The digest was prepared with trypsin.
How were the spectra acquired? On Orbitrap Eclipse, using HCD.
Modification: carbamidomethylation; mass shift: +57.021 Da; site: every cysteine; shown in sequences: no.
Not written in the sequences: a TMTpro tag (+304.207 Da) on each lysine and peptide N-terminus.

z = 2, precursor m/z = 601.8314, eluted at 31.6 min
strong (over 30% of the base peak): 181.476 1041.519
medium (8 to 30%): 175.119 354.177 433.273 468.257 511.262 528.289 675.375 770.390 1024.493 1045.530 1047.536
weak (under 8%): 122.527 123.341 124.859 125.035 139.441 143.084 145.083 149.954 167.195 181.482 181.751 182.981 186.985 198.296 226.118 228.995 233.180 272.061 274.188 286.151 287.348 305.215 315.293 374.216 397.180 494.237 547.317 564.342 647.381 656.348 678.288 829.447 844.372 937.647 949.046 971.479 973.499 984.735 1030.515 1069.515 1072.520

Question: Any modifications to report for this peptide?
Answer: None to report.

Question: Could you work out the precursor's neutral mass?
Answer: 1201.648 Da [(m/z − 1.00728) × 2].

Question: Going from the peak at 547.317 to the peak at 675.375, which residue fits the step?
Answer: The gap comes to 128.058. The residue that fits is glutamine (Q), residue mass 128.059.

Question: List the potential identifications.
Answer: QGGQPGAQR
Est. probability: 98%

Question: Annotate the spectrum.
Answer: 175.119 -> y1, 226.118 -> int(PGA), 286.151 -> y2-NH3, 305.215 -> tag ion, 354.177 -> int(QPGA), 374.216 -> y3, 433.273 -> b1, 511.262 -> y5-NH3, 528.289 -> y5, 547.317 -> b3, 647.381 -> a4, 656.348 -> y6, 675.375 -> b4, 770.390 -> y8, 829.447 -> b6